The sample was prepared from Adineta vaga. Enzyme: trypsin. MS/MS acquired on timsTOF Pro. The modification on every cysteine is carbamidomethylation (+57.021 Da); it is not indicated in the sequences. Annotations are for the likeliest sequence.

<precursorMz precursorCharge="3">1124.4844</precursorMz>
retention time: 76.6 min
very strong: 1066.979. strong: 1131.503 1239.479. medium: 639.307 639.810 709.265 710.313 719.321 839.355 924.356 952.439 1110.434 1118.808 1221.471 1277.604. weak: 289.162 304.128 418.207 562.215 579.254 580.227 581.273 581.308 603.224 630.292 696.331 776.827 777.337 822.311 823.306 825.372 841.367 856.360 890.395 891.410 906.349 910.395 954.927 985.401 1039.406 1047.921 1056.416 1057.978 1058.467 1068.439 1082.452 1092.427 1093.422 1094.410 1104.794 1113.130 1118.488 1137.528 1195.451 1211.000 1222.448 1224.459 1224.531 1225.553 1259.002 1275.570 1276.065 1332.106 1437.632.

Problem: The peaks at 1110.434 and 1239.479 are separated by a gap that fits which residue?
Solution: Between the peaks lies a gap of 129.045, matching glutamate (E), for which the residue mass is 129.043.

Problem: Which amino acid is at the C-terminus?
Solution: The residue is arginine (R).

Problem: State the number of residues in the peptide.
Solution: Residues: 27.

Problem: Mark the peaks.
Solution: 289.162 -> y2 +NR | 418.207 -> y3 +E | 581.273 -> y4 +Y | 710.313 -> y5 +E | 839.355 -> y6 +E | 952.439 -> y7 +I | 1277.604 -> y10 +PDL | 639.307 -> y10(2+) | 1437.632 -> y11 +C | 719.321 -> y11(2+) | 776.827 -> y12(2+) +D | 890.395 -> y14(2+) +NL | 1066.979 -> y17(2+) +PQQ | 1131.503 -> y18(2+) +E | 1224.531 -> y19(2+) +W | 1332.106 -> y21(2+) +NT | 580.227 -> b5 | 709.265 -> b6 +E | 823.306 -> b7 +N | 924.356 -> b8 +T | 1110.434 -> b9 +W | 1239.479 -> b10 +E | 630.292 -> y10-H2O(2+) | 1057.978 -> y17-H2O(2+) | 1058.467 -> y17-NH3(2+) | 304.128 -> b3-H2O | 562.215 -> b5-H2O | 906.349 -> b8-H2O | 1092.427 -> b9-H2O | 1093.422 -> b9-NH3 | 1221.471 -> b10-H2O | 1222.448 -> b10-NH3 | 1118.488 -> p-H2O(3+) | 1118.808 -> p-NH3(3+) | 581.308 -> internal PQQNL | 696.331 -> internal PQQNLD | 639.810 -> y10(2+) iso1

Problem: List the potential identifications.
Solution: {"GYTEEENTWEPQQNLDCPDLIEEYENR": "99%"}

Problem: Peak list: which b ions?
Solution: b5, b6, b7, b8, b9 and b10.

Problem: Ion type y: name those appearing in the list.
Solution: y2, y3, y4, y5, y6, y7, y10, y11, y12, y14, y17, y18, y19 and y21.